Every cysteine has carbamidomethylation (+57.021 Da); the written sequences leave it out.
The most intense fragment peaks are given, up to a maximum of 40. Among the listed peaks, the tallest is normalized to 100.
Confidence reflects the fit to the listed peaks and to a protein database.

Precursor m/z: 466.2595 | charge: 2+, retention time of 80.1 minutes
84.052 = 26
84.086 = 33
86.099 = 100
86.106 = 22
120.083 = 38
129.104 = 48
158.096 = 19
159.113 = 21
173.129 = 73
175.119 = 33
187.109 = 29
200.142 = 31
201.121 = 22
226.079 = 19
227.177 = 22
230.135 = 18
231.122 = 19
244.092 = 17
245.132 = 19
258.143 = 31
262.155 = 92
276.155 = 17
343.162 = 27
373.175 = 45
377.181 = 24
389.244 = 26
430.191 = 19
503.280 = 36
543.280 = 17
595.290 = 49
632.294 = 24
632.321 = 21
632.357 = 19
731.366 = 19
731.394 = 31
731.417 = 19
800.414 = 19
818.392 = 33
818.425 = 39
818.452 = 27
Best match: LSVENLEK 0.99
Mods: none
Molecular formula: C40H70N10O15
Calculated monoisotopic mass: 930.5022 Da
Precursor mass error: +2.4 ppm
Matched intensity: 38%
Bond coverage: 6 of 7
Observed mass: 930.504 Da
Annotation: imm(L/I) at 86.099, a2 at 173.129, b2 at 201.121, y2-H2O at 258.143, y2 at 276.155, VEN internal at 343.162, y3 at 389.244, SVEN internal at 430.191, y4 at 503.280, b5 at 543.280, y5 at 632.321, y6 at 731.394, y7-H2O at 800.414, y7 at 818.425

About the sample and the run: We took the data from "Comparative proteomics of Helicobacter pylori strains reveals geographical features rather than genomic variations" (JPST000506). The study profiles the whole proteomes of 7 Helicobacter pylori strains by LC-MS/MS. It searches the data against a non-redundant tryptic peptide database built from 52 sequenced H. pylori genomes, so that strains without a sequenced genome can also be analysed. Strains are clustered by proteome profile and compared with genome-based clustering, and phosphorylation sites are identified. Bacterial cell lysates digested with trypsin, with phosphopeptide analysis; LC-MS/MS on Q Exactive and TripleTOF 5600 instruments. Conditions of this sample: organism: Helicobacter pylori. Proteins were proteolysed with trypsin.